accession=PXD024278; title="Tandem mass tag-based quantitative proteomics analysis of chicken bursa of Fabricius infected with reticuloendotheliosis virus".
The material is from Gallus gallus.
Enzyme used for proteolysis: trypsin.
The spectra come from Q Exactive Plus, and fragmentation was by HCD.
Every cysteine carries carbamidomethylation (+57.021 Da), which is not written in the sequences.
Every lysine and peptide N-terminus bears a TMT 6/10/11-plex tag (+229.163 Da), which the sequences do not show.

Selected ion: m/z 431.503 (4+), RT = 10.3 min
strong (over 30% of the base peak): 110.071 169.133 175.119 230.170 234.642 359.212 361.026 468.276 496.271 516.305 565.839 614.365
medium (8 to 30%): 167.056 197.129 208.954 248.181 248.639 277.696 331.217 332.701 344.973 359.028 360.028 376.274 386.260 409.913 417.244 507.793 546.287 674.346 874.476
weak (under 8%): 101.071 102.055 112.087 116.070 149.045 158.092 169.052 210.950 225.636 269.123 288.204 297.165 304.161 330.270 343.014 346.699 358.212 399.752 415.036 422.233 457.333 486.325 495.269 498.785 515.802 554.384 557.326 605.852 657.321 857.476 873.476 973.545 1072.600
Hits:
1. EHPVKQELER (firm, 99%)
PTMs: only the fixed ones; Calculated monoisotopic mass: 1721.9830 Da; Share of listed intensity explained: 70%; Bonds covered: 9 of 9; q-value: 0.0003; Protein match: Nuclear nucleic acid-binding protein C1D (C1D, Q5ZHS3); Residues: 80-89; Organism: Gallus gallus; Observed mass: 1721.983 Da
Interpreted peaks: 175.119: y1; 304.161: y2; 417.244: y3; 546.287: y4; 674.346: y5; 516.305: y6++; 565.839: y7++; 614.365: y8++; 409.913: y8+++; 359.212: b1; 496.271: b2; 248.639: b2++; 297.165: b3++; 346.699: b4++; 158.092: y1-NH3; 657.321: y5-NH3; 507.793: y6-NH3++; 557.326: y7-NH3++; 605.852: y8-NH3++; 331.217: a1; 468.276: a2; 169.133: internal-PV-CO; 197.129: internal-PV; 457.333: internal-VK; 486.325: internal-KQ; 554.384: internal-PVK; 101.071: Imm-Q; 102.055: Imm-E; 110.071: Imm-H; 112.087: Imm-R-NH3; 230.170: cleaved tag